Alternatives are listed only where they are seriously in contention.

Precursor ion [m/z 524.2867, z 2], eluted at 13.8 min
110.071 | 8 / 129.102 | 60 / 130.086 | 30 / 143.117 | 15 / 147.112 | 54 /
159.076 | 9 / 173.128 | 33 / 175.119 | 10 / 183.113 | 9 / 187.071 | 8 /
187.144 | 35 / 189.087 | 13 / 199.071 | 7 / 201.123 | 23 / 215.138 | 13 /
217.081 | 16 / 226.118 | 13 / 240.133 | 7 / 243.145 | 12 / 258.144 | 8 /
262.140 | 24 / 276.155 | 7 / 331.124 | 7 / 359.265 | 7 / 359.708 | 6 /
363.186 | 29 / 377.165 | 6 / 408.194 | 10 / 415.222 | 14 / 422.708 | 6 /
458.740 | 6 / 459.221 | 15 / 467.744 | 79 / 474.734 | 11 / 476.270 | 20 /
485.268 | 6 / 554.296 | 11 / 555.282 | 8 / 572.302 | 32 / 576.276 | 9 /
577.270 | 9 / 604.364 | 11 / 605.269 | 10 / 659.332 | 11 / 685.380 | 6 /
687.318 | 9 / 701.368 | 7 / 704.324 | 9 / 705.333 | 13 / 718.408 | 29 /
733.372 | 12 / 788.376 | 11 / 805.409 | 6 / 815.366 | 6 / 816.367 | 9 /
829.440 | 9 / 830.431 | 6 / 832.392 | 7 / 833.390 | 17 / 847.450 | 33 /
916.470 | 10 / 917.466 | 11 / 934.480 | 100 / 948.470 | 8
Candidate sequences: {"ISENKISEK": "near certain, 99%"}
Modifications: none; Chemical formula: C44H78N12O17; Explained intensity: 68%; Cleavages seen: 8 of 8
Peak assignments: y1-H2O at 129.102; y1-NH3 at 130.086; y1 at 147.112; a2 at 173.128; b2-H2O at 183.113; SE-CO internal at 189.087; SE-H2O internal at 199.071; b2 at 201.123; SE internal at 217.081; NK internal at 243.145; y2-H2O at 258.144; y2 at 276.155; SEN internal at 331.124; y6²⁺ at 359.708; y3 at 363.186; y7-H2O²⁺ at 415.222; y8-H2O²⁺ at 458.740; SENK internal at 459.221; y8²⁺ at 467.744; y4 at 476.270; ENKI internal at 485.268; b5-H2O at 554.296; b5-NH3 at 555.282; b5 at 572.302; y5 at 604.364; b6 at 685.380; y6 at 718.408; y7-H2O at 829.440; y7 at 847.450; y8-H2O at 916.470; y8-H2O iso1 at 917.466; y8 at 934.480

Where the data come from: Protein digestion was performed with trypsin. Instrument = Orbitrap Exploris 480; fragmentation = HCD.